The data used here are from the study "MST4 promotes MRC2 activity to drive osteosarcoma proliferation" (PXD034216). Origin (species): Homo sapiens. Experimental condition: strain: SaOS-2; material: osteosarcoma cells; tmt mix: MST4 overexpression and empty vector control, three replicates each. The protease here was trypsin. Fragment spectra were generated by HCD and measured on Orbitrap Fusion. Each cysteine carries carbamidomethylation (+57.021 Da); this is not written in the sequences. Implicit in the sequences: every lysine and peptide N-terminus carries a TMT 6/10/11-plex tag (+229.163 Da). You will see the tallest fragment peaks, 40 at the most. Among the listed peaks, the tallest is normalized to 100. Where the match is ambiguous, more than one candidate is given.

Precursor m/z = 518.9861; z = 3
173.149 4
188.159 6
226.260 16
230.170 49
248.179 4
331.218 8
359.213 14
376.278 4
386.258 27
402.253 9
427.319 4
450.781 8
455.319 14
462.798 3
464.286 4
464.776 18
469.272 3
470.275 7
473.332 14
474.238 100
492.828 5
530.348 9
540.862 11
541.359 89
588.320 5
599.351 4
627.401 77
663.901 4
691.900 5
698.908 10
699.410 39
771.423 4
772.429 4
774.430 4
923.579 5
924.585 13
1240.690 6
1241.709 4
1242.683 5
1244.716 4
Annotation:
474.24: b2
541.36: y6++
627.40: y4
230.17: intact tag
464.78: b4++
473.33: y2
455.32: y2-H2O
359.21: b1
530.35: y3
331.22: a1
492.83: y5++
376.28: y1
Potential peptides:
1) EDPKPGPK (0.99)
Mods: only the fixed ones; Formula: C62[13C]12H122N13[15N]3O19; Theoretical neutral mass: 1553.9386 Da; Share of listed intensity explained: 64%; Bonds covered: 7 of 7; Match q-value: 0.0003; Protein's organism: Homo sapiens; Precursor neutral mass: 1553.936 Da; Order not fixed by the main ion series: none